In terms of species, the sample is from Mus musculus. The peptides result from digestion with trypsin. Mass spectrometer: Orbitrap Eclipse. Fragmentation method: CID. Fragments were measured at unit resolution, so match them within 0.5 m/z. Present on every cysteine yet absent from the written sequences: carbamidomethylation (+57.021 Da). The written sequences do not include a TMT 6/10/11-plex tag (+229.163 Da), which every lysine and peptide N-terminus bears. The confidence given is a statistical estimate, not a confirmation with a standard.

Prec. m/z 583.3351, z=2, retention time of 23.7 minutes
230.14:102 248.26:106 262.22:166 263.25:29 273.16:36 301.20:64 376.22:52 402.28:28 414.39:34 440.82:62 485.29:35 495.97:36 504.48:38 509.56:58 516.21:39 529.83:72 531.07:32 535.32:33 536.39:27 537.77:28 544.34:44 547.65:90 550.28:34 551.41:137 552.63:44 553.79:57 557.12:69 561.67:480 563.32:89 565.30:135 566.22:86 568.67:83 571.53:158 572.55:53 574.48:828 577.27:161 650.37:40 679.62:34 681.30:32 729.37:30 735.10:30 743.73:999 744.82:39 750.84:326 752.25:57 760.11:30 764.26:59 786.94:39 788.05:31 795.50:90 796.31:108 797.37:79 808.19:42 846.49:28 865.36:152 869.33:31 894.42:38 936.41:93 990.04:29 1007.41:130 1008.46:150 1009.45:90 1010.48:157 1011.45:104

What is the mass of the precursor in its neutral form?
1164.656 Da, from (m/z − 1.00728) × 2.

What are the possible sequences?
ALAHNGTPR
Confidence: firm

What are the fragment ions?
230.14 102 ?
248.26 106 ?
262.22 166 ?
263.25 29 ?
273.16 36 ?
301.20 64 b1
376.22 52 ?
402.28 28 ?
414.39 34 b2
440.82 62 ?
485.29 35 b3
495.97 36 ?
504.48 38 ?
509.56 58 ?
516.21 39 ?
529.83 72 ?
531.07 32 ?
535.32 33 ?
536.39 27 ?
537.77 28 ?
544.34 44 y5
547.65 90 ?
550.28 34 ?
551.41 137 ?
552.63 44 ?
553.79 57 ?
557.12 69 ?
561.67 480 ?
563.32 89 ?
565.30 135 ?
566.22 86 ?
568.67 83 ?
571.53 158 ?
572.55 53 ?
574.48 828 p-H2O 2+
577.27 161 ?
650.37 40 ?
679.62 34 ?
681.30 32 y6
729.37 30 ?
735.10 30 ?
743.73 999 ?
744.82 39 ?
750.84 326 ?
752.25 57 y7
760.11 30 ?
764.26 59 ?
786.94 39 ?
788.05 31 ?
795.50 90 ?
796.31 108 ?
797.37 79 ?
808.19 42 ?
846.49 28 ?
865.36 152 y8
869.33 31 ?
894.42 38 b7
936.41 93 ?
990.04 29 ?
1007.41 130 ?
1008.46 150 ?
1009.45 90 ?
1010.48 157 ?
1011.45 104 ?